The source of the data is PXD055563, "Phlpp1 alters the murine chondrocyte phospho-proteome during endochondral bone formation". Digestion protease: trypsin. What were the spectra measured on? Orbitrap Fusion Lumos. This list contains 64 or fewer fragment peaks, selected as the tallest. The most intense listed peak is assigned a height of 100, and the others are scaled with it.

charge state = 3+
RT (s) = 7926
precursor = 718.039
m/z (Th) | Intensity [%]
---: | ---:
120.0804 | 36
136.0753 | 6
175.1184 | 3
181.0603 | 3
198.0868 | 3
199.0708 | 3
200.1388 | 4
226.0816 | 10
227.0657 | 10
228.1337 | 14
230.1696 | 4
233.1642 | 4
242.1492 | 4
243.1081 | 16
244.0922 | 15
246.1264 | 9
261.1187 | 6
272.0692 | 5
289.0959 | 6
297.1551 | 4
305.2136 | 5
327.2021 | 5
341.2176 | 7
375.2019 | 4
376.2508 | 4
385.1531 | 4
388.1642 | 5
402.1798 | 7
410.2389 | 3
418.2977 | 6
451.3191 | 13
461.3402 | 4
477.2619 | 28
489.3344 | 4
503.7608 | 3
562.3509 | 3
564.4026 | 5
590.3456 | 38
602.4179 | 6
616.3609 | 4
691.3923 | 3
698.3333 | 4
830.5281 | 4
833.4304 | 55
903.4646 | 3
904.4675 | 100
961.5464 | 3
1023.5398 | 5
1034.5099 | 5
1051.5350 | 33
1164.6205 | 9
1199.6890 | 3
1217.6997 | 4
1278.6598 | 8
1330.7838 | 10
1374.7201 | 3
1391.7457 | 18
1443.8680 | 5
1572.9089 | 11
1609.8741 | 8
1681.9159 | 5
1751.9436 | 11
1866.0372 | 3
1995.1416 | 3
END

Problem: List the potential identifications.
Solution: (tmtpro)-GDLENAFLNLVQC(cam)IQN [very strong]

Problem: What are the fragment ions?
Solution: 120.0804 is imm. F, 200.1388 is internal LN-28, 228.1337 is internal LN, 242.1492 is internal IQ, 243.1081 is y(2)-18, 244.0922 is y(2)-17, 261.1187 is y(2), 289.0959 is internal QC(cam), 305.2136 is tag ion, 327.2021 is internal NLV, 341.2176 is internal LNL, 375.2019 is internal FLN, 388.1642 is internal VQC(cam), 402.1798 is internal QC(cam)I, 477.2619 is b(2), 562.3509 is a(3), 590.3456 is b(3), 833.4304 is b(5), 904.4675 is b(6), 1023.5398 is a(7), 1034.5099 is b(7)-17, 1051.5350 is b(7), 1164.6205 is b(8), 1278.6598 is b(9), 1374.7201 is b(10)-17, 1391.7457 is b(10)